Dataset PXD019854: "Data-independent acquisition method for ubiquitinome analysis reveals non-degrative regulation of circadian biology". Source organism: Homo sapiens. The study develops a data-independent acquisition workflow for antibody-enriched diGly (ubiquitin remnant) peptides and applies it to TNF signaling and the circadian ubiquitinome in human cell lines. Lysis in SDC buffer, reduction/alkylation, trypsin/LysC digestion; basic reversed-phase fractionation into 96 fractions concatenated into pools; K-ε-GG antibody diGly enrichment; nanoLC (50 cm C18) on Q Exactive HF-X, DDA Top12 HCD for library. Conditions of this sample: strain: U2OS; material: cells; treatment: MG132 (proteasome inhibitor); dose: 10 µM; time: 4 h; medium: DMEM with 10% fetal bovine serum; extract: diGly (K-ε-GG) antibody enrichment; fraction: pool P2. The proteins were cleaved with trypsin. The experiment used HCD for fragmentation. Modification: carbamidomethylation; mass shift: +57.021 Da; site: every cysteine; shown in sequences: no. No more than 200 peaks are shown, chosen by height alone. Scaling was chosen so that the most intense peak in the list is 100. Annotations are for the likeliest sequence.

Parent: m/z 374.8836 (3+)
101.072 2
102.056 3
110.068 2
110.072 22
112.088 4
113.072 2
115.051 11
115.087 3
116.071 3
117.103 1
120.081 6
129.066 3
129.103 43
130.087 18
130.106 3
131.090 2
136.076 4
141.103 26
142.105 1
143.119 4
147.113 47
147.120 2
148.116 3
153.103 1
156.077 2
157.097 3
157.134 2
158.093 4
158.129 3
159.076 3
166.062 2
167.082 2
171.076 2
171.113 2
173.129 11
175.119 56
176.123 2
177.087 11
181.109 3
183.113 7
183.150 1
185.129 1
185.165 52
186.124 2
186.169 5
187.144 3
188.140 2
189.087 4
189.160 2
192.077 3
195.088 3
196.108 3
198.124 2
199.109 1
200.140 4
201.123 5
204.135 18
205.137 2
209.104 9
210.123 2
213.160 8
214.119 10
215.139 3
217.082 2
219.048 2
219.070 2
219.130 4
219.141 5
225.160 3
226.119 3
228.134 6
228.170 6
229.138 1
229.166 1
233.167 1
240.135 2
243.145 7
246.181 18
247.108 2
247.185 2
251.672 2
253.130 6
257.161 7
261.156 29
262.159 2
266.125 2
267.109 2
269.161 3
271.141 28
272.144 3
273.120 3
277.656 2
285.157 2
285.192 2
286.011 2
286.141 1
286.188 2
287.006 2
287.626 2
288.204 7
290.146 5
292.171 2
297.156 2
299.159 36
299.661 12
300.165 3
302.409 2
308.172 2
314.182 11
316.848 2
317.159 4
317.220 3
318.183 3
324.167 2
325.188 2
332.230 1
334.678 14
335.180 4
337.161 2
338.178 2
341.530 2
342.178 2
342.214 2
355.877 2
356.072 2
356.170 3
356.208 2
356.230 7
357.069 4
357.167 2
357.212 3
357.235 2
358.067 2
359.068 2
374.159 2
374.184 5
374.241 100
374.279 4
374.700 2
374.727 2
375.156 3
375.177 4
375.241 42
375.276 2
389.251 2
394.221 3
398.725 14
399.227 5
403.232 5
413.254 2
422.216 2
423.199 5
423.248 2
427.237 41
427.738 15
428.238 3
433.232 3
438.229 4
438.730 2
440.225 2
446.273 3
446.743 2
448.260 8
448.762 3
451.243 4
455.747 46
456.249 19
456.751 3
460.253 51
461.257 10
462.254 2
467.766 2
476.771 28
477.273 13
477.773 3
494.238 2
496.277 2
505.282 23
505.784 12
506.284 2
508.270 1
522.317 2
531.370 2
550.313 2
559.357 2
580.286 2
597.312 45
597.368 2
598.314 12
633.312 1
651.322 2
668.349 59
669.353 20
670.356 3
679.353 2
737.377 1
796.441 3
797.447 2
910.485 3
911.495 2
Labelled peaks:
- H immonium, 110.072
- R-NH3 immonium, 112.088
- internal-GL-CO, 143.119
- y1-NH3, 158.093
- internal-GL, 171.113
- y1, 175.119
- y1 M+1, 176.123
- internal-AH-CO, 181.109
- a2, 185.165
- a2 M+1, 186.169
- internal-HG, 195.088
- internal-AH, 209.104
- b2, 213.160
- internal-AHG, 266.125
- y2-NH3, 273.120
- internal-GLD, 286.141
- internal-K[+114.0429]A-CO, 286.188
- y2, 290.146
- y5++, 299.159
- y5++ M+1, 299.661
- y5++ M+2, 300.165
- internal-HGL, 308.172
- internal-K[+114.0429]A, 314.182
- y6++, 334.678
- y6++ M+1, 335.180
- internal-VK[+114.0429], 342.214
- y3, 403.232
- internal-VK[+114.0429]A, 413.254
- internal-HGLD, 423.199
- y7-H2O++, 446.743
- internal-K[+114.0429]AH, 451.243
- y7++, 455.747
- y7++ M+1, 456.249
- y7++ M+2, 456.751
- y4, 460.253
- y4 M+1, 461.257
- y8-H2O++, 496.277
- y8++, 505.282
- y8++ M+1, 505.784
- y8++ M+2, 506.284
- internal-VK[+114.0429]AH, 550.313
- y5-NH3, 580.286
- y5, 597.312
- y5 M+1, 598.314
- y6-NH3, 651.322
- y6, 668.349
- y6 M+1, 669.353
- y6 M+2, 670.356
- y7, 910.485
- y7 M+1, 911.495
Shortlist:
- IVK[+114.0429]AHGLDR, near certain
Formula: C48H83N17O14
Error: -1.4 ppm
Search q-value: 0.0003
From protein: Cytosolic 5'-nucleotidase 1A (NT5C1A, Q9BXI3)
Location: 224-232
Protein's organism: Homo sapiens
Stretches of unproven order: none